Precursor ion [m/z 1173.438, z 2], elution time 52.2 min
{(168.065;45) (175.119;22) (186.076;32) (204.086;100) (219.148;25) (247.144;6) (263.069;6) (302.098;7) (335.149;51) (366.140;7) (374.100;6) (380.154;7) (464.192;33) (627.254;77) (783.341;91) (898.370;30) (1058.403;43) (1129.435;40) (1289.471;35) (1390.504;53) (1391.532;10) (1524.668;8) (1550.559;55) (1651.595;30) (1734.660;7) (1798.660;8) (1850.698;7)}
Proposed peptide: VFGEDM(ox)TC(cam)TC(cam)AC(cam)DGVYEC(cam)R
How sure: 0.99
Theoretical neutral mass: 2344.8527 Da
Bonds covered: 13 of 18
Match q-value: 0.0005
Order taken from the database: V1-F2, G3-M6, G14-V15
Assigned peaks: {"783.341": "y6", "627.254": "y4", "1550.559": "y12", "1390.504": "y11", "335.149": "y2", "1058.403": "y8", "1129.435": "y9", "1289.471": "y10", "464.192": "y3", "1651.595": "y13", "898.370": "y7", "219.148": "a2", "175.119": "y1", "302.098": "int(GED)", "263.069": "int(DM(ox))", "247.144": "b2"}

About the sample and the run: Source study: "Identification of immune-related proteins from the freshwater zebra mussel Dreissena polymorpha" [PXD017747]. Sample species: Dreissena polymorpha. Proteins were digested with trypsin. MS/MS acquired on Q Exactive HF.